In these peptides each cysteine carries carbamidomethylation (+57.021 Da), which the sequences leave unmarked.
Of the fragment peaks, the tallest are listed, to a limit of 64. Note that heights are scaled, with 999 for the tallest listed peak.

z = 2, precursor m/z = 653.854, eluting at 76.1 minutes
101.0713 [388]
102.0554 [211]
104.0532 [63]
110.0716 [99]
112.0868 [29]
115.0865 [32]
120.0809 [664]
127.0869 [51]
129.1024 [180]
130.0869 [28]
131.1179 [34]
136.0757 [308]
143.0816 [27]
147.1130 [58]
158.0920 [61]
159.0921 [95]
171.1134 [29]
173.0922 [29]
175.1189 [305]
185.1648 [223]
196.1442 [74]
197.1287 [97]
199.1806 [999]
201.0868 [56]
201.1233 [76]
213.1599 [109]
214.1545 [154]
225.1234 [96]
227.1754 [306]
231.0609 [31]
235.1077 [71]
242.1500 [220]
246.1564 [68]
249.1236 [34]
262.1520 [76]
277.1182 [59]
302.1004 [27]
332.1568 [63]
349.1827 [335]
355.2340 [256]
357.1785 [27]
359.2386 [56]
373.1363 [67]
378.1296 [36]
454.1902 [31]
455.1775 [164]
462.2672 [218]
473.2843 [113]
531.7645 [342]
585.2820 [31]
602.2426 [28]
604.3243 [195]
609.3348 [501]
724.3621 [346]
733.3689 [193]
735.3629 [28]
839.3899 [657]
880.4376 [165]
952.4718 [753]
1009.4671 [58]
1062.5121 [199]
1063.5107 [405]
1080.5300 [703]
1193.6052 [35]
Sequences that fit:
1. IIQLDDFISSR	almost certain, 99%
Modifications: none; Molecular formula: C58H95N15O19; Theoretical neutral mass: 1305.6929 Da; Protein's organism: Dreissena polymorpha; Neutral mass: 1305.693 Da
Peak assignments: 101.0713 [imm(Q)], 112.0868 [imm(R-NH3)], 120.0809 [imm(F)], 158.0920 [y1-NH3], 175.1189 [y1], 199.1806 [a2], 201.1233 [internal IS], 214.1545 [internal IQ-CO], 227.1754 [b2], 231.0609 [internal DD], 242.1500 [internal IQ], 262.1520 [y2], 332.1568 [y3-NH3], 349.1827 [y3], 355.2340 [b3], 357.1785 [internal QLD], 378.1296 [internal DDF], 462.2672 [y4], 531.7645 [y9-H2O++], 609.3348 [y5], 724.3621 [y6], 839.3899 [y7], 952.4718 [y8], 1062.5121 [y9-H2O], 1063.5107 [y9-NH3], 1080.5300 [y9], 1193.6052 [y10]
Likely interfering peptide: IVAADDYEAEFEMNLAR, 3+, precursor 652.97. Ions: 213.1599 [b2], 246.1564 [y2], 359.2386 [y3], 473.2843 [y4], 604.3243 [y5], 733.3689 [y6], 880.4376 [y7]

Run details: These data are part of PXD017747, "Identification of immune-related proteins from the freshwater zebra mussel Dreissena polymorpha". Species: Dreissena polymorpha. Protein cleavage by trypsin. Mass spectrometer used: Q Exactive HF.